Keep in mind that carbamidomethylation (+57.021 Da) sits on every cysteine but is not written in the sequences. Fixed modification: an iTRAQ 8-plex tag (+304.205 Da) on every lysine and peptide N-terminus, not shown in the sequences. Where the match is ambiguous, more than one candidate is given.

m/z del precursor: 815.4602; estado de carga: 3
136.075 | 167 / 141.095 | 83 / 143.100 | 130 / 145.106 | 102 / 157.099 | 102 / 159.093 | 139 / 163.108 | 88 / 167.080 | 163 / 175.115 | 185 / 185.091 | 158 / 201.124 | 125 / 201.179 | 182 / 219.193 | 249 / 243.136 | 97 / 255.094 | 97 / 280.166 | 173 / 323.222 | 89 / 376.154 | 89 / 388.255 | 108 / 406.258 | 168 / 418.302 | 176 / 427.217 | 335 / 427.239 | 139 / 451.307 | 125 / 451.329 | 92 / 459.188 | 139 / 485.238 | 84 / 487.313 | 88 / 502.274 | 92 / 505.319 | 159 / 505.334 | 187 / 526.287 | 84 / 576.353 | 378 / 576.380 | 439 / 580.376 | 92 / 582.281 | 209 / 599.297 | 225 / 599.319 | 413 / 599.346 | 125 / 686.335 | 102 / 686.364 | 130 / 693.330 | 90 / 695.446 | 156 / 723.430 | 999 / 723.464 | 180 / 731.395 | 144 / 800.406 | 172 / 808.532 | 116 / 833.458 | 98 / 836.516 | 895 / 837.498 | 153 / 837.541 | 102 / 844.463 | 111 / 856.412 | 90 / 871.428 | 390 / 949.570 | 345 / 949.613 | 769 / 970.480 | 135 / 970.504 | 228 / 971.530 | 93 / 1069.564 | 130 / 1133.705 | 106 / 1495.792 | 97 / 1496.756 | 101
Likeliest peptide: TVAFLLPSIEVVANSPPTER
Match probability: 99%
Modified residues: only the fixed ones
Formula: C104[13C]7H182N27[15N]O33
Calculated monoisotopic mass: 2443.3629 Da
Error: -1.7 ppm
Intensity explained: 53%
Cleavages seen: 14 of 19
Neutral mass: 2443.359 Da
Matched peaks: 201.12 [int. SI], 243.14 [int. IE], 406.26 [b1], 427.22 [y8-18^2], 485.24 [y4-17], 487.31 [b2-18], 502.27 [y4], 505.33 [b2], 526.29 [y10-18^2], 576.38 [b3], 582.28 [y5-17], 599.32 [y5], 686.34 [y6], 695.45 [a4], 723.43 [b4], 800.41 [y7], 808.53 [a5], 836.52 [b5], 871.43 [y8], 949.61 [b6], 970.50 [y9], 1069.56 [y10], 1133.71 [b8], 1495.79 [y14]

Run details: Derived from Arachis hypogaea. The sample: run type: fraction series; material: shell; extract: high-pH reversed-phase peptide fraction; itraq channels: mixed treatment conditions. enzyme=trypsin. Mass spectrometer used: TripleTOF 5600.